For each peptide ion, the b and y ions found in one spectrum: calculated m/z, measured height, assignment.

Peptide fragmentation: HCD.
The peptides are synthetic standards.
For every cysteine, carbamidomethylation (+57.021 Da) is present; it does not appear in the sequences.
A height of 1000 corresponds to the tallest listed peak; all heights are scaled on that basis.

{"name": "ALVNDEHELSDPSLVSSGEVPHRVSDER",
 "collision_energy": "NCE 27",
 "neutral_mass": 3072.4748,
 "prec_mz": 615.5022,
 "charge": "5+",
 "peakList": [[175.119,28,"y1+"],[185.128,192,"b2+"],[284.197,40,"b3+"],[304.162,303,"y2+"],[332.505,7,"y8+++"],[398.240,5,"b4+"],[419.188,4,"y3+"],[427.550,8,"y11+++"],[449.728,6,"y7++"],[454.709,3,"b8++"],[456.560,32,"y12+++"],[485.571,82,"y13+++"],[498.254,103,"y8++"],[511.251,6,"b9++"],[513.267,16,"b5+"],[518.594,48,"y14+++"],[547.789,59,"y9++"],[554.767,5,"b10++"],[556.288,11,"y15+++"],[612.281,147,"b11++"],[617.650,32,"y17+++"],[640.821,258,"y11++"],[660.807,54,"b12++"],[684.337,363,"y12++"],[704.323,92,"b13++"],[727.853,1000,"y13++"],[760.865,22,"b14++"],[777.387,311,"y14++"],[779.368,5,"b7+"],[833.929,39,"y15++"],[854.412,7,"y23+++"],[877.445,17,"y16++"],[908.411,8,"b8+"],[925.971,9,"y17++"],[1021.495,22,"b9+"],[1108.527,20,"b10+"],[1223.554,87,"b11+"],[1407.639,16,"b13+"]]}

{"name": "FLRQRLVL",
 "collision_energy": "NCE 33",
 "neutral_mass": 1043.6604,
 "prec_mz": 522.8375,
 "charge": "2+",
 "peakList": [[132.102,493,"y1+"],[231.170,506,"y2+"],[261.160,219,"b2+"],[351.214,1000,"b5++"],[392.761,266,"y6++"],[407.756,483,"b6++"],[417.261,471,"b3+"],[457.290,749,"b7++"],[500.355,154,"y4+"],[545.319,74,"b4+"],[628.414,718,"y5+"]]}

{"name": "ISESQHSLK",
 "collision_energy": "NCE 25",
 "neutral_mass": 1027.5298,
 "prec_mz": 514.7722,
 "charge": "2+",
 "peakList": [[147.113,315,"y1+"],[201.123,427,"b2+"],[414.714,132,"y7++"],[458.230,1000,"y8++"],[682.315,115,"b6+"],[699.378,162,"y6+"],[828.421,539,"y7+"],[915.453,583,"y8+"]]}

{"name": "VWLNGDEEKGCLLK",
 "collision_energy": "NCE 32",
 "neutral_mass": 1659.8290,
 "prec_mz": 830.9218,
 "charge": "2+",
 "peakList": [[147.113,176,"y1+"],[260.197,169,"y2+"],[286.155,1000,"b2+"],[373.281,42,"y3+"],[399.239,83,"b3+"],[513.282,14,"b4+"],[533.312,38,"y4+"],[546.274,16,"y9++"],[574.784,79,"y10++"],[590.333,226,"y5+"],[631.806,171,"y11++"],[688.348,241,"y12++"],[718.428,135,"y6+"],[781.388,147,"y13++"],[847.471,67,"y7+"],[976.513,144,"y8+"],[1091.540,81,"y9+"],[1148.562,291,"y10+"],[1262.604,450,"y11+"],[1288.563,17,"b11+"],[1375.689,421,"y12+"],[1561.768,14,"y13+"]]}

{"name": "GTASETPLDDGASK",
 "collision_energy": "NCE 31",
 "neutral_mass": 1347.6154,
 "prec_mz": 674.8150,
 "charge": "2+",
 "peakList": [[147.113,120,"y1+"],[159.076,190,"b2+"],[230.114,73,"b3+"],[234.145,88,"y2+"],[317.146,74,"b4+"],[362.203,152,"y4+"],[401.701,90,"y8++"],[446.188,66,"b5+"],[452.225,58,"y9++"],[477.230,100,"y5+"],[547.236,96,"b6+"],[592.257,108,"y6+"],[646.304,59,"y13++"],[705.341,58,"y7+"],[802.394,1000,"y8+"],[903.442,498,"y9+"],[1032.484,147,"y10+"],[1119.516,233,"y11+"]]}

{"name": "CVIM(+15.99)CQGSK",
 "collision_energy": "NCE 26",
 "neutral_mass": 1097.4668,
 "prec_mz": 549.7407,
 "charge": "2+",
 "peakList": [[147.113,73,"y1+"],[234.145,61,"y2+"],[260.106,505,"b2+"],[291.166,56,"y3+"],[373.190,115,"b3+"],[420.191,122,"y7++"],[469.725,22,"y8++"],[520.226,28,"b4+"],[579.255,165,"y5+"],[726.291,379,"y6+"],[839.375,1000,"y7+"],[938.443,29,"y8+"]]}

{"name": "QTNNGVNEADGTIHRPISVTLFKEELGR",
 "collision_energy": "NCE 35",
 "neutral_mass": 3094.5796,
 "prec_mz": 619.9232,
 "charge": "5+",
 "peakList": [[175.119,432,"y1+"],[230.114,92,"b2+"],[232.140,100,"y2+"],[344.156,99,"b3+"],[345.224,306,"y3+"],[366.206,184,"y6++"],[439.740,190,"y7++"],[458.199,76,"b4+"],[474.267,383,"y4+"],[496.282,98,"y8++"],[515.221,337,"b5+"],[546.806,153,"y9++"],[594.672,60,"y15+++"],[603.310,1000,"y5+"],[614.289,47,"b6+"],[632.367,73,"y16+++"],[639.856,68,"y11++"],[685.057,299,"y18+++"],[702.351,53,"b20+++"],[723.399,276,"y19+++"],[731.405,709,"y6+"],[744.925,53,"y13++"],[747.078,164,"y20+++"],[822.975,101,"y14++"],[878.473,730,"y7+"],[891.505,285,"y15++"],[909.448,55,"b17++"],[948.047,103,"y16++"],[991.557,249,"y8+"],[998.571,60,"y17++"],[1027.081,145,"y18++"],[1084.595,138,"y19++"],[1092.605,212,"y9+"],[1120.113,135,"y20++"],[1191.673,59,"y10+"],[1278.705,62,"y11+"],[1488.842,80,"y13+"]]}

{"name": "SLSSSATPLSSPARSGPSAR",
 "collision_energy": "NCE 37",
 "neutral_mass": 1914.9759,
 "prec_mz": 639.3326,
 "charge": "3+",
 "peakList": [[175.119,151,"y1+"],[201.123,290,"b2+"],[288.155,72,"b3+"],[449.746,35,"y9++"],[493.262,45,"y10++"],[536.778,91,"y11++"],[574.294,33,"y6+"],[593.320,49,"y12++"],[641.847,914,"y13++"],[692.371,306,"y14++"],[727.889,326,"y15++"],[771.405,316,"y16++"],[814.921,425,"y17++"],[844.441,21,"b9+"],[858.437,1000,"y18++"],[1072.549,21,"y11+"],[1282.686,34,"y13+"]]}